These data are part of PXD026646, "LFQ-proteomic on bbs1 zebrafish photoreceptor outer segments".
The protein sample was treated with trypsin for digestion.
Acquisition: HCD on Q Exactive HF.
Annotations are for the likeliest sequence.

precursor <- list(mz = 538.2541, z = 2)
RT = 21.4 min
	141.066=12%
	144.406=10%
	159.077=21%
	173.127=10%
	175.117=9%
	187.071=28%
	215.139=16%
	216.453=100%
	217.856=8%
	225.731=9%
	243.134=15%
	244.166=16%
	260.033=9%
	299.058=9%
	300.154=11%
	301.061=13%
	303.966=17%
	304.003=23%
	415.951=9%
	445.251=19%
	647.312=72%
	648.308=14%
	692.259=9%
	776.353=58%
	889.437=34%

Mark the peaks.
175.117 is y1 +R; 445.251 is y4 +NGV; 647.312 is y6 +SD; 776.353 is y7 +E; 889.437 is y8 +L; 187.071 is b2 +GE; 300.154 is b3 +L; 159.077 is a2; 215.139 is internal EL-CO; 243.134 is internal EL

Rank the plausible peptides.
1. GELESDNGVR, probability 0.99